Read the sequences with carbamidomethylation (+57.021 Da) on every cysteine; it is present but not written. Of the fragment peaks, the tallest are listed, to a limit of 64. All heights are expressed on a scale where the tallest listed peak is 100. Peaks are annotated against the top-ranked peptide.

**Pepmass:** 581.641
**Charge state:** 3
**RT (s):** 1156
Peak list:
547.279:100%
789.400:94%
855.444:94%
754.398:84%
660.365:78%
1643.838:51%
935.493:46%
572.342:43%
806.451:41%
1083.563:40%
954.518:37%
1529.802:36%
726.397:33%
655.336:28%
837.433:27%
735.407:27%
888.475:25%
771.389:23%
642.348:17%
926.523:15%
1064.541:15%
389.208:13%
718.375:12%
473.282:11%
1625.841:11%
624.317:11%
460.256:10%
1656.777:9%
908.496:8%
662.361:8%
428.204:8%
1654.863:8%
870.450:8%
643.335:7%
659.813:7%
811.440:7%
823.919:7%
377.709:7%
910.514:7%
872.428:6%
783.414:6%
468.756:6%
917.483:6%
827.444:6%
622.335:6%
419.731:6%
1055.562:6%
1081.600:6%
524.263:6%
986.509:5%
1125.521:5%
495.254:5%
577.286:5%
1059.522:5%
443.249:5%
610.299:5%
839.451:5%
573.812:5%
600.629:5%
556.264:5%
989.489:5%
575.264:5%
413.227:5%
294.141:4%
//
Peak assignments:
389.208  y3 +NQK
460.256  y4 +A
547.279  y5 +S
660.365  y6 +I
789.400  y7 +E
888.475  y8 +V
1529.802  y14
1643.838  y15 +N
655.336  b6
754.398  b7 +V
377.709  b7++
855.444  b8 +T
954.518  b9 +V
1083.563  b10 +E
642.348  b12++ +IS
643.335  y6-NH3
771.389  y7-H2O
1625.841  y15-H2O
837.433  b8-H2O
468.756  b9-H2O++
926.523  a9
1055.562  a10
443.249  int TVEI
Shortlist:
  VNMRPGVTVEISANQK (99%)
Theoretical neutral mass: 1741.9145 Da
Explained intensity: 65%
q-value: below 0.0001
Species: Periconia digitata
Observed mass: 1741.901 Da
Likely co-fragmented peptide: VEEAYVQGLR, 2+, precursor 582.30. Ions: y4 473.282, y6 735.407, y7 806.451, y8 935.493, b9 989.489

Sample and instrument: Taxonomy: Periconia digitata. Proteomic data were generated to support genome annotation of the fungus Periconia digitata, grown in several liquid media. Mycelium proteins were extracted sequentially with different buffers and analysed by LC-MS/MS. Conditions of this sample: strain: Y3 (CNCM I-4278); material: mycelium. Digested with trypsin. The peptides were measured on timsTOF Pro.